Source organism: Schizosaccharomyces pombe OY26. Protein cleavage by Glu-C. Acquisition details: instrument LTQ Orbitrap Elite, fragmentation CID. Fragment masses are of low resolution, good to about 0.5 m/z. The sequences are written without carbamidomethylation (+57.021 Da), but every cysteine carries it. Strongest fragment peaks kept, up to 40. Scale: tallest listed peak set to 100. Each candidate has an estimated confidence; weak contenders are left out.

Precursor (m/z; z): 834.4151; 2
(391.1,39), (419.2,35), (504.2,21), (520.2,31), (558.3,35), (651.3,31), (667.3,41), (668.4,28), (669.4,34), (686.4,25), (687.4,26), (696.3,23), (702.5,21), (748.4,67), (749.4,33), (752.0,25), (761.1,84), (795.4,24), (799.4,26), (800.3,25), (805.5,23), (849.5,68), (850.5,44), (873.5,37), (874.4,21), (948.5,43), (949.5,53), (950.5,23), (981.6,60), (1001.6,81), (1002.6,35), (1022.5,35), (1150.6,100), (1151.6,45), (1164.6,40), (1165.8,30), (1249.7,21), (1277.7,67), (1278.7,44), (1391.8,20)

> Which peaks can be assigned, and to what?
y3+ 391.1, b4+ 419.2, y4+ 504.2, y5+ 667.3, b13-H2O++ 687.4, b14-H2O++ 752.0, y6+ 795.4, b9+ 873.5, b9+ M+1 874.4, b10+ 1001.6, b10+ M+1 1002.6, y8+ 1022.5, y10+ 1150.6, y10+ M+1 1151.6, b11+ 1164.6, y11+ 1249.7, b12+ 1277.7, b12+ M+1 1278.7, b13+ 1391.8

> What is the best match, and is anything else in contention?
VDGFVGAKVQYLNEE (confidence 0.99)

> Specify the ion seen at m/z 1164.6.
Peak at m/z 1164.6, assigned b11+: the first 11 residues (VDGFVGAKVQY), charge 1+.

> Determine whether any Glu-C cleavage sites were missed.
1 altogether: after E14.